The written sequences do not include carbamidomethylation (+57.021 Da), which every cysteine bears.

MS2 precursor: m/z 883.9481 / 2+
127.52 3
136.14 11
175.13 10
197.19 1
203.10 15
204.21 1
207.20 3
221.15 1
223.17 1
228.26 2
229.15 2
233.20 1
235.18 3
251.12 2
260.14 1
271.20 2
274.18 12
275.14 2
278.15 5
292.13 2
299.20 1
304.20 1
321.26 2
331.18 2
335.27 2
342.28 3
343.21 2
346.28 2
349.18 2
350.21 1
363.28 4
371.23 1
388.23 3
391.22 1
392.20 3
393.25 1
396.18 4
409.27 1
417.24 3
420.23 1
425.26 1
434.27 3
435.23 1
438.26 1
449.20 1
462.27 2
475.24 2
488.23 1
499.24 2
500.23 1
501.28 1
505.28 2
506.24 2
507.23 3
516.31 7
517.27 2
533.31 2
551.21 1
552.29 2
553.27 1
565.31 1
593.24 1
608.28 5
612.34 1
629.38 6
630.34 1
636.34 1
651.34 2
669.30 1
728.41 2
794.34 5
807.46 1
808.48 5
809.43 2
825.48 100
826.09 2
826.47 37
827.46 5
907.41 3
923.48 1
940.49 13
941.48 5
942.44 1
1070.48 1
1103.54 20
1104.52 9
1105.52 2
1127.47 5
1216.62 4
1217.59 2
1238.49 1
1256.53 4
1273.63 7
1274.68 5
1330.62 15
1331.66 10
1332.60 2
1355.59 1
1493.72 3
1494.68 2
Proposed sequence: AMAYGGLYDPVIQNVR - 99%
Modified residues: none
Chemical formula: C79H123N21O23S
Precursor error: -0.3 ppm
Explained intensity: 58%
Cleavages seen: 11 of 15
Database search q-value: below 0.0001
Source protein: Photosystem antenna protein-like (Tery_2484, Q111Y2)
Organism: Trichodesmium erythraeum
Measured neutral mass: 1765.882 Da
Order not shown by the fragments: A1-M2, A3-Y4, P10-V11, N14-V15
Fragment annotation: 136.14 -> imm. Y, 175.13 -> y1, 203.10 -> b2, 274.18 -> y2 or b3, 388.23 -> y3, 516.31 -> y4, 517.27 -> y4 isotope, 533.31 -> b6-H2O, 629.38 -> y5, 630.34 -> y5 isotope, 808.48 -> y7-NH3, 825.48 -> y7, 940.49 -> y8, 941.48 -> y8 isotope, 1103.54 -> y9, 1104.52 -> y9 isotope, 1216.62 -> y10, 1217.59 -> y10 isotope, 1273.63 -> y11, 1274.68 -> y11 isotope, 1330.62 -> y12, 1331.66 -> y12 isotope

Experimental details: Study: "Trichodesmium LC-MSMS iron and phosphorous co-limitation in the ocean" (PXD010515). Sample origin: Trichodesmium erythraeum IMS101. Recorded for this sample: strain: IMS101. The protein sample was treated with trypsin for digestion. Instrument for these spectra: Orbitrap Fusion. Low-resolution MS/MS; allow 0.5 m/z on fragment masses.